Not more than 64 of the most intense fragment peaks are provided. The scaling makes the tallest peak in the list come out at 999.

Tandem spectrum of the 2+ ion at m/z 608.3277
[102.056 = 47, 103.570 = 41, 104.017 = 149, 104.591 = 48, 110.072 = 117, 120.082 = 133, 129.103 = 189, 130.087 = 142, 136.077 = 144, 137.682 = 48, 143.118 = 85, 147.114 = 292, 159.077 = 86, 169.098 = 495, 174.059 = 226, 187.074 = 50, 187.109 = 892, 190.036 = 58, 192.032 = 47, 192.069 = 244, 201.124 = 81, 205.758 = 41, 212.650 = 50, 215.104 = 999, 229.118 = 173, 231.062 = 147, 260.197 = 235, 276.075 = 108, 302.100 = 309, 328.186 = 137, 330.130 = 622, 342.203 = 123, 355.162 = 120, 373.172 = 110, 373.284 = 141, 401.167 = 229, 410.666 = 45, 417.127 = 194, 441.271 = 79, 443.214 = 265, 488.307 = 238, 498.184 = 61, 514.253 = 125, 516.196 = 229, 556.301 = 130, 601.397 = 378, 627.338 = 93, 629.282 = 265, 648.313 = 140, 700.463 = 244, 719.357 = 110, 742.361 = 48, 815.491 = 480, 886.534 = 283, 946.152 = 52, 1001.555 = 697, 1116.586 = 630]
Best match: VDDADVIDIIK
Match probability: 99%
Theoretical neutral mass: 1214.6394 Da; Backbone bonds with an ion: 10 of 10; Taxon: Bacillus subtilis; Measured neutral mass: 1214.641 Da; Order taken from the database: none
Ions assigned: 147.114 is y1; 260.197 is y2; 373.284 is y3; 488.307 is y4; 601.397 is y5; 700.463 is y6; 815.491 is y7; 886.534 is y8; 1001.555 is y9; 1116.586 is y10; 215.104 is b2; 330.130 is b3; 401.167 is b4; 516.196 is b5; 129.103 is y1-H2O; 130.087 is y1-NH3; 498.184 is b5-H2O; 187.109 is a2; 373.172 is a4; 159.077 is int(DA-CO); 187.074 is int(DA); 201.124 is int(ID-CO); 229.118 is int(ID); 231.062 is int(DD); 302.100 is int(DDA); 328.186 is int(DVI); 342.203 is int(IDI); 417.127 is int(DDAD); 441.271 is int(VIDI); 443.214 is int(DVID)

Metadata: The sample comes from Bacillus subtilis subsp. subtilis str. 168. Experimental condition: strain: 168. The digestion used trypsin. Data were collected on Q Exactive.